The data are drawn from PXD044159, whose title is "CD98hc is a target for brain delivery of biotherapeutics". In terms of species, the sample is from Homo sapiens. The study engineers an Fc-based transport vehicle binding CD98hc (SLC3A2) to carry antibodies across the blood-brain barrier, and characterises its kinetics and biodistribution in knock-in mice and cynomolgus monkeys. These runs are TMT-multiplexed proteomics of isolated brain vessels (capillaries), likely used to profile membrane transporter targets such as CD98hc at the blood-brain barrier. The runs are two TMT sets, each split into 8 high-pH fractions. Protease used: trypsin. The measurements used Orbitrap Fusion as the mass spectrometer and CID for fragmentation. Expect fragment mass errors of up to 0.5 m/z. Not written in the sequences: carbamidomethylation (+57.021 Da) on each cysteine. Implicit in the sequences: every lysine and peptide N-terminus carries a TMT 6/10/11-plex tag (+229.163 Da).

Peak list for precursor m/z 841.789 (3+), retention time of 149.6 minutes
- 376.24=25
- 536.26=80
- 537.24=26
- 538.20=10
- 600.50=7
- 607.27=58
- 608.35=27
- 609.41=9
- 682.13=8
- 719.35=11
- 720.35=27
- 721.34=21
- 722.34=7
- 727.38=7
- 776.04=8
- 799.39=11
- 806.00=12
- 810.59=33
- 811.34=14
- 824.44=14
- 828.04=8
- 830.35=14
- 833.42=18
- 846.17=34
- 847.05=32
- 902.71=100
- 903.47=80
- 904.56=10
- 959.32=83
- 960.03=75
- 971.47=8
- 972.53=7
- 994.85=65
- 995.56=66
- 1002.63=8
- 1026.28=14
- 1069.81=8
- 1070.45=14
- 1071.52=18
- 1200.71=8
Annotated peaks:
ion	m/z
y1	376.24
y2	536.26
y3	607.27
y4	720.35
y5	833.42
y10++	727.38
y16++	1026.28
b5	799.39
b7	971.47
b8	1070.45
b9++	600.50
b12++	810.59
b13++	846.17
b14++	902.71
b15++	959.32
b16++	994.85
y2 13C	537.24
y3 13C	608.35
Peptide matches:
* DQQVVTAVEYQEAILACK (prob. 0.99)
Calculated monoisotopic mass: 2522.3456 Da; Bonds covered: 11 of 17; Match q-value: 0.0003; Protein: Junctional adhesion molecule B (JAM2, P57087); Protein positions: 34-51; Taxon: Homo sapiens; Order not shown by the fragments: D1-Q2, Q3-V5, T6-A7, Y10-E12